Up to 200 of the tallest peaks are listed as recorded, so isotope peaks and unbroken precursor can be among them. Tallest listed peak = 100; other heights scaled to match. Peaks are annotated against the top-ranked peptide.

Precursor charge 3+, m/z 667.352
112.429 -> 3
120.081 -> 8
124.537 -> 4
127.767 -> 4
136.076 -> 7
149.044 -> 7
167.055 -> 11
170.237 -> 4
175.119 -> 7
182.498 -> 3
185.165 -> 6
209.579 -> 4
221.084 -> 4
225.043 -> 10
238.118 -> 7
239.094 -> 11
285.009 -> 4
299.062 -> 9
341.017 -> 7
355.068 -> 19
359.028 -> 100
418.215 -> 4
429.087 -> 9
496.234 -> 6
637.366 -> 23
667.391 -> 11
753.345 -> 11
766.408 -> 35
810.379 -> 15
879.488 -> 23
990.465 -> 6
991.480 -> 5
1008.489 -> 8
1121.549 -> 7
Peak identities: 120.081: immonium F, 175.119: y1, 496.234: b10-NH3 2+, 637.366: y5, 753.345: b7, 766.408: y6, 810.379: b8, 879.488: y7, 990.465: b10-H2O, 1008.489: b10, 1121.549: b11
Putative peptide: ERAIN[Ammonia-loss]GEGPTLIETLTFR, unlikely
Observed mass: 1999.034 Da

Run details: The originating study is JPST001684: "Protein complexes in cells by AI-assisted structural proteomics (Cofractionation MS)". Material from Bacillus subtilis subsp. subtilis str. 168 was analysed. Sample conditions: strain: 168. The digesting enzyme was trypsin. MS used: Q Exactive.